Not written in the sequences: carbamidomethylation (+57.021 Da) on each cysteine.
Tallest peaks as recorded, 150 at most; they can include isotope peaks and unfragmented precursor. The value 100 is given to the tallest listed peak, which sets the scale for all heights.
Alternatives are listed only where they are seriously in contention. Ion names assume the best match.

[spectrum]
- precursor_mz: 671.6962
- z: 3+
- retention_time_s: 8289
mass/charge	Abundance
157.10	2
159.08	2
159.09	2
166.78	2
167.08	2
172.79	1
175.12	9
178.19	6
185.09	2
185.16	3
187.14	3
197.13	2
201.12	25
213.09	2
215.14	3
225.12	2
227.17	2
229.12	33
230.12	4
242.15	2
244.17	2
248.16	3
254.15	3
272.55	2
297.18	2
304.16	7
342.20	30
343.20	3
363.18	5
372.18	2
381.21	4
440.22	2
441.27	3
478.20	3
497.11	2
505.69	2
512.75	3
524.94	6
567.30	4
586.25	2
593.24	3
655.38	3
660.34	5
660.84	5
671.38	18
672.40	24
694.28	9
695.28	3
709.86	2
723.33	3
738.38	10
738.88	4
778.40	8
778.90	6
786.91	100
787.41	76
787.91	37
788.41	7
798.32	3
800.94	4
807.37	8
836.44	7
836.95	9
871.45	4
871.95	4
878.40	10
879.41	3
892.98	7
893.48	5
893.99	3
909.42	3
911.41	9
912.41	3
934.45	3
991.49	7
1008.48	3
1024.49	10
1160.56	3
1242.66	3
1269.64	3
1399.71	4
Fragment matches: 175.12 y1 +R, 304.16 y2 +E, 567.30 y10²⁺, 660.34 y12²⁺ +GE, 709.86 y13²⁺ +V, 738.38 y14²⁺ +G, 786.91 y15²⁺ +P, 836.44 y16²⁺ +V, 892.98 y17²⁺ +L, 229.12 b2 +DL, 342.20 b3 +L, 441.27 b4 +V, 778.40 y15-NH3²⁺, 201.12 a2, 157.10 internal GV, 197.13 internal VP, 227.17 internal LL, 254.15 internal VPG, 230.12 b2 iso1, 343.20 b3 iso1, 660.84 y12²⁺ iso1, 738.88 y14²⁺ iso1, 778.90 y15-NH3²⁺ iso1, 787.41 y15²⁺ iso1, 787.91 y15²⁺ iso2, 788.41 y15²⁺ iso3, 836.95 y16²⁺ iso1, 893.48 y17²⁺ iso1, 893.99 y17²⁺ iso2
Peptide: DLLVPGVGELFGGGLREER [confident]
Mods: none; Theoretical neutral mass: 2012.0691 Da; Precursor error: -1.2 ppm; Backbone bonds with an ion: 9 of 18; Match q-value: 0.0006; From protein: Asparaginyl-tRNA synthetase (NARS2, Q96I59); Location: 393-411; Neutral mass: 2012.067 Da; Termini: one end was not made by the enzyme; Residues the ladder does not order: D1-L2, G8-E9, L10-E17

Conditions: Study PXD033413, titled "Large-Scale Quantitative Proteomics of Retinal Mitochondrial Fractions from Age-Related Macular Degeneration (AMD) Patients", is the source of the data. Sample source (organism): Homo sapiens. Conditions of this sample: material: retinal pigment epithelium, organelle-enriched fraction; clinical group: early AMD (Minnesota Grading System stage 2). The protein sample was treated with trypsin for digestion. Acquisition was done on Orbitrap Fusion Lumos.